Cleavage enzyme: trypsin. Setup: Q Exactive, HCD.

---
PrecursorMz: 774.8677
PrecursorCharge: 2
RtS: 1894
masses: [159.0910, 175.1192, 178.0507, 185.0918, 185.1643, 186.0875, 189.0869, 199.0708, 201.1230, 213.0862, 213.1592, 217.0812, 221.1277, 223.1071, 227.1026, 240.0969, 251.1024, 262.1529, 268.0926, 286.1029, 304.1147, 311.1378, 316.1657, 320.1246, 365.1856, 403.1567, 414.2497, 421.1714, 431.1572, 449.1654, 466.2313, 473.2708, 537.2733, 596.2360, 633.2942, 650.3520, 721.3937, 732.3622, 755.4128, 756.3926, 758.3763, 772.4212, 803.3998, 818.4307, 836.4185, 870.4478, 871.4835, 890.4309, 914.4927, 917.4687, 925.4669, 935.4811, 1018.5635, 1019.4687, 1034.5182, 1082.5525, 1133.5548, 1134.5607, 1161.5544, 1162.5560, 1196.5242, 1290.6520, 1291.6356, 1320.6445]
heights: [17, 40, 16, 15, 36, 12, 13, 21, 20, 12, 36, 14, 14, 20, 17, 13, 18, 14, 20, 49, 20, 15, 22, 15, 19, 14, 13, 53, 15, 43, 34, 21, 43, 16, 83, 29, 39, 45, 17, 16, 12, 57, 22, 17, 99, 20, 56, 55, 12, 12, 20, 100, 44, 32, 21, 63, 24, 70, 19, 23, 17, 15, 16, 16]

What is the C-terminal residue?
Lysine, written K.

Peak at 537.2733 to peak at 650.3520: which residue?
The gap equals 113.0787 and corresponds to leucine or isoleucine (L/I), which has a residue mass of 113.0841.

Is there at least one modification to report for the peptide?
Yes. Modification list: oxidation on M12.

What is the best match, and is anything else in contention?
ESSYFVDAIATM[+15.9949]AK
ID confidence: 0.99

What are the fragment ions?
a2 = 189.0869; b2-H2O = 199.0708; y2-NH3 = 201.1230; b2 = 217.0812; b3-H2O = 286.1029; b3 = 304.1147; int. ATM[+15.9949] = 320.1246; y3 = 365.1856; b4-H2O = 449.1654; y4 = 466.2313; y5-CH4SO = 473.2708; y5 = 537.2733; b5-H2O = 596.2360; y6 = 650.3520; y7 = 721.3937; y8-CH4SO = 772.4212; y8 = 836.4185; y9-CH4SO = 871.4835; y9-H2O = 917.4687; y9 = 935.4811; y10 = 1082.5525

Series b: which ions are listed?
b2 and b3.

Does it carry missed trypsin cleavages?
No missed sites.